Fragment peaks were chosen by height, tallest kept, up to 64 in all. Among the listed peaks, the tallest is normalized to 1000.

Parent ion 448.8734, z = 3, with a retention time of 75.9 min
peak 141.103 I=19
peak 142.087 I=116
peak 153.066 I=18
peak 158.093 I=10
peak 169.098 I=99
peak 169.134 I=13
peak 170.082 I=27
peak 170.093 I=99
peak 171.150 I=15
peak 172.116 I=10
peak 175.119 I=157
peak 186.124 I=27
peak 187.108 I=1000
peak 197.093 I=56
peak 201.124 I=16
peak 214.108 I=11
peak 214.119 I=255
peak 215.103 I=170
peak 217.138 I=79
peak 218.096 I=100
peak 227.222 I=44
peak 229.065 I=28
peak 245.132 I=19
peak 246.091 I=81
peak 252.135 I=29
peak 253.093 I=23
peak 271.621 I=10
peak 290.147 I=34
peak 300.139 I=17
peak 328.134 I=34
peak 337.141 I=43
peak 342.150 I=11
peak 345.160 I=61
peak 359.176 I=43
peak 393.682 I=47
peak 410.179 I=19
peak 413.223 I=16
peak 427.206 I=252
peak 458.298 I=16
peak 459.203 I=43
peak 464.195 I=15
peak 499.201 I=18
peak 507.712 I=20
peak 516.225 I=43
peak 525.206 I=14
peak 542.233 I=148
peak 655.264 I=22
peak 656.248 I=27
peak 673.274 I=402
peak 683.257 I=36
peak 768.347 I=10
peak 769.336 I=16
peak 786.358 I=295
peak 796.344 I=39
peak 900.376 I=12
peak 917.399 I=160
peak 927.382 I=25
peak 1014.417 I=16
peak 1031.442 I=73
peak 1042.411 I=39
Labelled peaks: y1 +R at 175.119, y2 +D at 290.147, y3 +H at 427.206, y3 2+ at 214.108, y4 +D at 542.233, y4 2+ at 271.621, y5 +M at 673.274, y5 2+ at 337.141, y6 +L at 786.358, y6 2+ at 393.682, y7 +M at 917.399, y7 2+ at 459.203, y8 +N at 1031.442, y8 2+ at 516.225, b2 +DV at 215.103, y1-NH3 at 158.093, y3-NH3 at 410.179, y4-NH3 at 525.206, y5-H2O at 655.264, y5-NH3 at 656.248, y5-H2O 2+ at 328.134, y6-H2O at 768.347, y6-NH3 at 769.336, y7-NH3 at 900.376, y8-NH3 at 1014.417, y8-NH3 2+ at 507.712, b2-H2O at 197.093, a2 at 187.108, internal VN-CO at 186.124, internal VN at 214.119, internal ML-CO at 217.138, internal NM-CO at 218.096, internal ML at 245.132, internal NM at 246.091, internal DH at 253.093, internal VNM at 345.160, internal NML at 359.176
Matches:
1. DVVNMLMDHDR, 99%
Elemental formula: C54H89N17O19S2; Precursor error: +1.6 ppm; Protein: Alpha-1,4 glucan phosphorylase (pygb, A4IG19); Observed mass: 1343.598 Da; Order not shown by the fragments: D1-V2

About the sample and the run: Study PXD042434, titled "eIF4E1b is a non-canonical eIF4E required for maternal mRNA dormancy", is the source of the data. Organism(s): Danio rerio. Protease for the digest: trypsin. Acquired with HCD fragmentation.